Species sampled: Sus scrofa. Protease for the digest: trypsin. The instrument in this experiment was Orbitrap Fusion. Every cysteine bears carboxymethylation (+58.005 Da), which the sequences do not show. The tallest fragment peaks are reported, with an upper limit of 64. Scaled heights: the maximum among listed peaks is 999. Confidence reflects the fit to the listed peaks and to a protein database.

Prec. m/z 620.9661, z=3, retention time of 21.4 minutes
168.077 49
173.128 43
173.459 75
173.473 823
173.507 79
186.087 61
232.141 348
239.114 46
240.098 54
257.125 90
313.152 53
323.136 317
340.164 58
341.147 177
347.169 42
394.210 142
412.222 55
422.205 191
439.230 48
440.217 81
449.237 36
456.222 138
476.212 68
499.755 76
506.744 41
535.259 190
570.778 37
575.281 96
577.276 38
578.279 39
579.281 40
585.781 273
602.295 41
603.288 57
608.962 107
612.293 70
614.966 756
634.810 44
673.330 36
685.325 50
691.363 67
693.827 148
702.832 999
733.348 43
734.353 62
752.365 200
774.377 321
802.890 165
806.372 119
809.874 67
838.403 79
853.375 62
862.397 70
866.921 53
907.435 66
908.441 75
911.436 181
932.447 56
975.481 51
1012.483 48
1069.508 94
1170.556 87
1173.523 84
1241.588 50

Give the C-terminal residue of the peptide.
Arginine, symbol R.

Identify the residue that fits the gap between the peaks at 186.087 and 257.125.
Subtraction gives 71.038, which matches the residue mass of alanine (A) (71.037).

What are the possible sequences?
QGATVYATGTHAQVEDGR
Probability correct: 99%

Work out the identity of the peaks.
232.141 y2 +GR
347.169 y3 +D
476.212 y4 +E
575.281 y5 +V
774.377 y7 +AQ
911.436 y8 +H
456.222 y8^2
1012.483 y9 +T
506.744 y9^2
1069.508 y10 +G
535.259 y10^2
1170.556 y11 +T
585.781 y11^2
1241.588 y12 +A
702.832 y13^2 +Y
752.365 y14^2 +V
802.890 y15^2 +T
838.403 y16^2 +A
866.921 y17^2 +G
578.279 y17^3
186.087 b2 +QG
257.125 b3 +A
685.325 y6-18
612.293 y12-18^2
693.827 y13-18^2
168.077 b2-18
239.114 b3-18
240.098 b3-17
340.164 b4-18
341.147 b4-17
439.230 b5-18
440.217 b5-17
602.295 b6-18
673.330 b7-18
932.447 b10-18
570.778 b12-18^2
634.810 b13-18^2
806.372 b16-18^2
614.966 precursor-18^3